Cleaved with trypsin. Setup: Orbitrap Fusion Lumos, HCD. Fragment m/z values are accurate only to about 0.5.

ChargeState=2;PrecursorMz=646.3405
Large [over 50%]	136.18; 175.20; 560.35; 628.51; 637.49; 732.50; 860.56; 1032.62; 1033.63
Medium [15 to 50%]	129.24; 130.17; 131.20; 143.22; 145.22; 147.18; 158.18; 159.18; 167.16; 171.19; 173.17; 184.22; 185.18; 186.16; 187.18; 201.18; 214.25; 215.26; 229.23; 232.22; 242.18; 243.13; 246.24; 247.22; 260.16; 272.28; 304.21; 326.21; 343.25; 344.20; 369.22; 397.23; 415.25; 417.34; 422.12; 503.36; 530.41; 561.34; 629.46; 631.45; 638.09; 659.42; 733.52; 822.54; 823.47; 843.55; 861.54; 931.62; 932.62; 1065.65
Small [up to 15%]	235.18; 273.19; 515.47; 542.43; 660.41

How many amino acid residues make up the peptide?
A total of 11 residues.

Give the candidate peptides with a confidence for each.
QMTAQTTLLER 0.99

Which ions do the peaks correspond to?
{"158.18": "y1-17", "175.20": "y1", "232.22": "a2", "242.18": "b2-18", "260.16": "b2", "304.21": "y2", "343.25": "b3-18", "344.20": "b3-17", "415.25": "b4-17", "417.34": "y3", "530.41": "y4", "560.35": "b5", "561.34": "b5 iso1", "631.45": "y5", "637.49": "parent-18^2+", "732.50": "y6", "733.52": "y6 iso1", "843.55": "y7-17", "860.56": "y7", "861.54": "y7 iso1", "931.62": "y8", "932.62": "y8 iso1", "1032.62": "y9", "1033.63": "y9 iso1"}

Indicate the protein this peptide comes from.
SURF1-like protein (Tb11.02.2280, Q385U9), residues 285 to 295.

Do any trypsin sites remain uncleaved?
No missed sites.